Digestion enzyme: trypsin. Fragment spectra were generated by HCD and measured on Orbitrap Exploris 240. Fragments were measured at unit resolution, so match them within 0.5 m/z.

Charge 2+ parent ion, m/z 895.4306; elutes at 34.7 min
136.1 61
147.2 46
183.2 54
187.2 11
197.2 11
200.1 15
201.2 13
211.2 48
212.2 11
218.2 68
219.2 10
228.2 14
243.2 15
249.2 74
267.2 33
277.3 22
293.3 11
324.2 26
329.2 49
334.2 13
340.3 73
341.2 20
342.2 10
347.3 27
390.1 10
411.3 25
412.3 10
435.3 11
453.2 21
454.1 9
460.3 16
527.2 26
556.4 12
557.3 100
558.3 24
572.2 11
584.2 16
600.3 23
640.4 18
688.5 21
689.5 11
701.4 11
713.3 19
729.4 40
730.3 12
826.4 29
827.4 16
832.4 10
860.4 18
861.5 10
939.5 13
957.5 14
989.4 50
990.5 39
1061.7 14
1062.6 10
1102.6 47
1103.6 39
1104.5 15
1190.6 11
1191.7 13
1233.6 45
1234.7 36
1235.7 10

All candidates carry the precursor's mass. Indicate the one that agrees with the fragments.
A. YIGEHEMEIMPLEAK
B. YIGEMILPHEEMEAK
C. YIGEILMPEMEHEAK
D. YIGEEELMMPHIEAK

Result: A, YIGEHEMEIMPLEAK. Totals of matched b and y ions: 16 for A, 5 for B, 6 for C and 7 for D.

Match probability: 0.99
Fragment matches: 147.2 y1 | 200.1 y2-H2O | 218.2 y2 | 249.2 a2 | 277.3 b2 | 329.2 y3-H2O | 334.2 b3 | 347.3 y3 | 435.3 a4 | 460.3 y4 | 557.3 y5 | 558.3 y5 isotope | 572.2 a5 | 600.3 b5 | 688.5 y6 | 689.5 y6 isotope | 701.4 a6 | 729.4 b6 | 730.3 b6 isotope | 860.4 b7 | 861.5 b7 isotope | 989.4 b8 | 990.5 b8 isotope | 1061.7 y9 | 1062.6 y9 isotope | 1102.6 b9 | 1103.6 b9 isotope | 1190.6 y10 | 1233.6 b10 | 1234.7 b10 isotope